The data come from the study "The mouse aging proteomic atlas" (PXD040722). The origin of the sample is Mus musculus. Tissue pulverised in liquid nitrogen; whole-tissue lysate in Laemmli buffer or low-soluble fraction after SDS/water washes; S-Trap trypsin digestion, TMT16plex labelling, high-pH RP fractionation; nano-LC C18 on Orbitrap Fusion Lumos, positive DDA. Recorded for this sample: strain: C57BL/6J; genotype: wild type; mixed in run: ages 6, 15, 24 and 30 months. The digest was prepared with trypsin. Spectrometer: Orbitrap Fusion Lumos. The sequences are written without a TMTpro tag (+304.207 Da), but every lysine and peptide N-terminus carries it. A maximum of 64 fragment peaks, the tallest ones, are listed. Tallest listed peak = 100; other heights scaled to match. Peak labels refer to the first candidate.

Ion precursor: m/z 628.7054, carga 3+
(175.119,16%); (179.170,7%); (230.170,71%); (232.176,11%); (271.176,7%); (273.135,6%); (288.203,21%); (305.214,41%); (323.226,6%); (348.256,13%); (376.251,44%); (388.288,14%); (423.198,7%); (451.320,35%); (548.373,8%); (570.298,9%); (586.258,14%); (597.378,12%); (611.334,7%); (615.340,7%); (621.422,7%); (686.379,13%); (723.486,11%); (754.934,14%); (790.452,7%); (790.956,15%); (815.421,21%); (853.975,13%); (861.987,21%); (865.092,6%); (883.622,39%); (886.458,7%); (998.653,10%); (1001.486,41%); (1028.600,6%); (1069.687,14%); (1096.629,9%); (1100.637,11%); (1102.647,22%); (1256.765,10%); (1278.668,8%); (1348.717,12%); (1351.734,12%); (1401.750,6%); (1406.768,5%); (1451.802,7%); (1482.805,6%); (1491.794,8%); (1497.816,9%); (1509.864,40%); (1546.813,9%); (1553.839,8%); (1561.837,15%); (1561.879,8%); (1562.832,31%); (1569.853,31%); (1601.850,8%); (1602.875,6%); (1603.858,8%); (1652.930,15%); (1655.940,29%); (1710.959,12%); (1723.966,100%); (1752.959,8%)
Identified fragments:
* 451.320 = y1
* 883.622 = y2
* 998.653 = y3
* 1069.687 = y4
* 754.934 = y8++
* 376.251 = b1
* 615.340 = b3
* 686.379 = b4
* 815.421 = b5
* 886.458 = b6
* 1001.486 = b7
* 348.256 = a1
* 305.214 = tag ion
Sequence: AE(-h2o)QAEADKK
Estimated probability: 85%
Molecular formula: C64[13C]21H141N15[15N]6O25; Monoisotopic mass: 1883.0934 Da; Error: +0.5 ppm; Matched intensity: 28%; Backbone bonds with an ion: 7 of 8; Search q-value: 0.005; Precursor neutral mass: 1883.094 Da